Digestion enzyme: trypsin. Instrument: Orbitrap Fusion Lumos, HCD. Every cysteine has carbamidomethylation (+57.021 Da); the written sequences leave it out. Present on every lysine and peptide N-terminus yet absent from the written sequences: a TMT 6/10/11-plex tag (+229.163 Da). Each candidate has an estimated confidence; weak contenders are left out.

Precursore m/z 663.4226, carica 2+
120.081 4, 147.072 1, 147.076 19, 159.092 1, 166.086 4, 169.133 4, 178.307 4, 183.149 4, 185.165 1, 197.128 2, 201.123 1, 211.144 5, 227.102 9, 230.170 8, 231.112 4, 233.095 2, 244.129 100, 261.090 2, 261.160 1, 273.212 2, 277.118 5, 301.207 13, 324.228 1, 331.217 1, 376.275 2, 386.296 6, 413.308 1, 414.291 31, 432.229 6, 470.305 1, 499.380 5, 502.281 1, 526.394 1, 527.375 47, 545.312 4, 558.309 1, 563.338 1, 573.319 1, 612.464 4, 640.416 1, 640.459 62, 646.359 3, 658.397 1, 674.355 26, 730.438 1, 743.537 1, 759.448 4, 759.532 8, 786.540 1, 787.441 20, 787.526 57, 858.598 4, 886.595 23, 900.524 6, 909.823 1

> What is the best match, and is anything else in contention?
AIIIFVPVPQ
Probability: 0.99
Other candidates: n/a

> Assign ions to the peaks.
- 147.08: y1
- 244.13: y2
- 301.21: b1
- 414.29: b2
- 527.38: b3
- 640.46: b4
- 787.53: b5
- 886.60: b6
- 227.10: y2-NH3
- 273.21: a1
- 386.30: a2
- 499.38: a3
- 612.46: a4
- 759.53: a5
- 858.60: a6
- 169.13: internal-VP-CO
- 197.13: internal-VP
- 261.16: internal-IF
- 120.08: Imm-F
- 230.17: whole tag